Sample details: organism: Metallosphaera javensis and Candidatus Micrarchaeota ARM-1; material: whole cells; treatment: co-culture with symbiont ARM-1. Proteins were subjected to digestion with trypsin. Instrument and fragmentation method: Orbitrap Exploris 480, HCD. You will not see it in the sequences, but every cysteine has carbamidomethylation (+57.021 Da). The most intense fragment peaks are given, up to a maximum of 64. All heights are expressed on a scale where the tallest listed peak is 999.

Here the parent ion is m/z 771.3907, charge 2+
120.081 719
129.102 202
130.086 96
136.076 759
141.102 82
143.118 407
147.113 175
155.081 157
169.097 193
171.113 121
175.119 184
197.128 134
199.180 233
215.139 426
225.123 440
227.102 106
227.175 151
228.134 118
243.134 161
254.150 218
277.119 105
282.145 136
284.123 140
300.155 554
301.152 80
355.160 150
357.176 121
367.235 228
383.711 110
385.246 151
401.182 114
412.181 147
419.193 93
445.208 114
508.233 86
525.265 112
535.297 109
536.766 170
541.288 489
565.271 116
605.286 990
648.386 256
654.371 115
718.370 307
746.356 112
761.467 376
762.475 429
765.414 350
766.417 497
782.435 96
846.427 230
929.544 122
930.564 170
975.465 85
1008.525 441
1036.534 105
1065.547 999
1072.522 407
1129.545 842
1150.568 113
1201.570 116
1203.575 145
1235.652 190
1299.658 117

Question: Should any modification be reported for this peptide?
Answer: Yes. Modification entry: oxidation on M12.

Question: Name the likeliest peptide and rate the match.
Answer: ELGIGPEQLPWM[Oxidation]R (0.99)

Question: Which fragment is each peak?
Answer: y1 175.119, a2 215.139, b2-H2O 225.123, int GIG 228.134, b2 243.134, b3-H2O 282.145, int GPE 284.123, b3 300.155, int PEQ 355.160, int GPEQ 412.181, y3 508.233, y8^2 536.766, y4-CH4SO 541.288, y9^2 565.271, y4 605.286, y5-CH4SO 654.371, y5 718.370, y6-CH4SO 782.435, y6 846.427, y7 975.465, y8-CH4SO 1008.525, y9-CH4SO 1065.547, y8 1072.522, y9 1129.545, y11-CH4SO 1235.652, y11 1299.658

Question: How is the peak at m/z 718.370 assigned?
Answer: The ion y5 accounts for m/z 718.370: the last 5 residues (LPWMR), charge 1+.

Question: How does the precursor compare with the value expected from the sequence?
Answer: Taking 771.3927 as the calculated m/z, the error equals -2.6 ppm.

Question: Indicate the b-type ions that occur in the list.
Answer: b2 and b3.

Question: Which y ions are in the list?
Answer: y1, y3, y4, y5, y6, y7, y8, y9 and y11.